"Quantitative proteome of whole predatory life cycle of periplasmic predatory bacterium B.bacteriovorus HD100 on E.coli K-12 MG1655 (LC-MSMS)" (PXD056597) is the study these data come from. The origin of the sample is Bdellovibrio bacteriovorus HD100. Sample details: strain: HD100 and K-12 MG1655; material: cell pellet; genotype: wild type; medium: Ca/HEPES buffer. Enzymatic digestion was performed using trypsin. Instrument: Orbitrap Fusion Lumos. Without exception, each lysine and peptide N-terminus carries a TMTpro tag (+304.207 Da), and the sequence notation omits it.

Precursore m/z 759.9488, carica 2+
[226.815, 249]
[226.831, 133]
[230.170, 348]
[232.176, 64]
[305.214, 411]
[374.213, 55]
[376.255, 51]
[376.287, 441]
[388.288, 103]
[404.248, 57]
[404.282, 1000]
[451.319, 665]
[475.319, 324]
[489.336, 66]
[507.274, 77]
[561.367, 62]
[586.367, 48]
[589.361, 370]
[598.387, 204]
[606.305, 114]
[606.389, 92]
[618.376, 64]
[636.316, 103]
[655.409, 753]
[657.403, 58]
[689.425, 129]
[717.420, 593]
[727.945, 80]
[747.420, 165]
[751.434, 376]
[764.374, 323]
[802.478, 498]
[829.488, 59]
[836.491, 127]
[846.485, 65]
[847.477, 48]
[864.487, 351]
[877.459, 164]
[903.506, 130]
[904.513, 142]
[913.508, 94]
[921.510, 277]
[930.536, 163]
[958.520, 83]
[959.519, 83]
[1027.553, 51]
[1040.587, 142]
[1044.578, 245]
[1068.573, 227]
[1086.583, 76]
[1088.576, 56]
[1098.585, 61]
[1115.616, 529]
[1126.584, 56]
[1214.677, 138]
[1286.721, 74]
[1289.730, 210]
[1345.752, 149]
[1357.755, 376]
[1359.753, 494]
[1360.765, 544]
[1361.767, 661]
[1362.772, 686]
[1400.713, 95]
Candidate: VANQFGFK (confident, 99%)
Formula: C59[13C]14H113N13[15N]4O17
Error: -1.4 ppm
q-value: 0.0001
From protein: Ferric uptake regulation protein (fur, Q6MKF0)
Protein positions: 138-145
Protein's organism: Bdellovibrio bacteriovorus
Precursor neutral mass: 1517.883 Da
Interpreted peaks: b_1 at 404.28 | y_3 at 655.41 | y_1 at 451.32 | b_4 at 717.42 | y_7 at 1115.62 | y_4 at 802.48 | a_1 at 376.29 | cleaved tag at 305.21 | prec-NH3 2+ at 751.43 | b_3 at 589.36 | b_5 at 864.49 | b_2 at 475.32 | b_6 at 921.51 | y_6 at 1044.58 | b_7 at 1068.57 | y_2 at 598.39 | y_5 at 930.54 | b_6-H2O M+1 at 904.51 | a_7 at 1040.59 | b_6-H2O at 903.51 | a_4 at 689.43 | a_5 at 836.49 | y_5-NH3 at 913.51 | b_5-H2O at 846.49 | a_3 at 561.37 | y_7-NH3 at 1098.59 | y_6-NH3 at 1027.55